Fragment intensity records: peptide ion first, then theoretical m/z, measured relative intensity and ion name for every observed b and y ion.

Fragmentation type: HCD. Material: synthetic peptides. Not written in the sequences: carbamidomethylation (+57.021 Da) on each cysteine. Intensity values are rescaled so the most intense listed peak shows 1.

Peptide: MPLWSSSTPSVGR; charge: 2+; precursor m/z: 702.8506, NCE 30
> 175.119 | 0.11 y1
> 229.101 | 0.15 b2
> 232.140 | 0.05 y2
> 331.209 | 0.01 y3
> 342.185 | 0.70 b3
> 418.241 | 0.02 y4
> 515.294 | 0.23 y5
> 528.264 | 0.14 b4
> 532.262 | 0.02 y10²⁺
> 615.296 | 0.06 b5
> 616.341 | 0.08 y6
> 637.330 | 0.32 y12²⁺
> 790.405 | 0.36 y8
> 877.437 | 1.00 y9
> 1063.517 | 0.70 y10
> 1176.601 | 0.25 y11
> 1273.654 | 0.05 y12

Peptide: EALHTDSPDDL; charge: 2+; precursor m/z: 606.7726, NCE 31
> 132.102 | 0.58 y1
> 247.129 | 0.74 y2
> 377.672 | 0.03 b7²⁺
> 426.198 | 0.06 b8²⁺
> 451.230 | 0.31 b4
> 459.209 | 0.48 y4
> 483.712 | 0.20 b9²⁺
> 541.225 | 0.40 b10²⁺
> 546.241 | 0.06 y5
> 552.278 | 0.18 b5
> 667.305 | 0.37 b6
> 754.337 | 1.00 b7
> 966.416 | 0.50 b9
> 1081.443 | 0.88 b10

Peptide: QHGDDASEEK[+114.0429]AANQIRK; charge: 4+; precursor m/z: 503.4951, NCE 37
> 147.113 | 0.33 y1
> 266.125 | 0.16 b2
> 277.104 | 0.06 b5²⁺
> 303.214 | 0.30 y2
> 329.703 | 0.08 y5²⁺
> 400.741 | 0.20 y7²⁺
> 416.298 | 0.32 y3
> 521.809 | 0.24 y8²⁺
> 544.357 | 0.34 y4
> 553.200 | 0.21 b5
> 586.331 | 0.14 y9²⁺
> 624.237 | 0.27 b6
> 650.852 | 0.09 y10²⁺
> 658.399 | 0.44 y5
> 694.368 | 0.11 y11²⁺
> 711.269 | 0.07 b7
> 729.437 | 0.81 y6
> 800.474 | 1.00 y7